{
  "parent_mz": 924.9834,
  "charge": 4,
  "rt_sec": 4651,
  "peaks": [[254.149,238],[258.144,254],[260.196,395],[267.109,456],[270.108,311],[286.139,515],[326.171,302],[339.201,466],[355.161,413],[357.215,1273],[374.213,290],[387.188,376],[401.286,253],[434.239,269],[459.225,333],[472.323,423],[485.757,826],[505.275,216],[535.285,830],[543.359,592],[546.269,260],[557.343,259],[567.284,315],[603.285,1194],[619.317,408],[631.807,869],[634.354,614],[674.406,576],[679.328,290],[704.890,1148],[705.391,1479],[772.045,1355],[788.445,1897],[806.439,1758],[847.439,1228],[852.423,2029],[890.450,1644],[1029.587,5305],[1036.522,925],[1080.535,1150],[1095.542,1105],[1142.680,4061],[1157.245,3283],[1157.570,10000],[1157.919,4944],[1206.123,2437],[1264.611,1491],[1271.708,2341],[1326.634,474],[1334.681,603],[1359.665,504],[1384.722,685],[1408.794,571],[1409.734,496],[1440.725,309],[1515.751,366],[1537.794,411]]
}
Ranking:
* VKETCQQLVEKPKDADSLFEHELGALNMAALLR - good, 90%
Mods: none; Monoisotopic mass: 3695.9015 Da; Intensity explained: 61%; Bonds covered: 13 of 32; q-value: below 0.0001; Source protein: Zinc finger CCCH domain-containing protein 13 (Zc3h13, E9Q784); Residues: 1606-1638; Observed mass: 3695.904 Da; Order not shown by the fragments: V1-K2, T4-K11, P12-F19, G24-L26, L31-R33
Identified fragments: 258.144 internal KE; 267.109 internal EH; 339.201 b3-H2O; 357.215 b3; 387.188 internal ADSL; 401.286 y3; 472.323 y4; 543.359 y5; 674.406 y6; 704.890 y13^2+; 705.391 y13^2+ isotope; 788.445 y7; 852.423 b22^3+; 1029.587 y10; 1080.535 b19^2+; 1142.680 y11; 1157.245 y31^3+; 1157.570 y31^3+ isotope; 1206.123 y22^2+; 1271.708 y12; 1334.681 b23^2+; 1408.794 y13; 1537.794 y14

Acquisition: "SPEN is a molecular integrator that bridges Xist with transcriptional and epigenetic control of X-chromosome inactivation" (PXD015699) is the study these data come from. Organism: Mus musculus. Sample conditions: material: nuclear extract; extract: GFP-trap immunoprecipitate. The protein sample was treated with trypsin for digestion. Acquired on Q Exactive HF-X with HCD.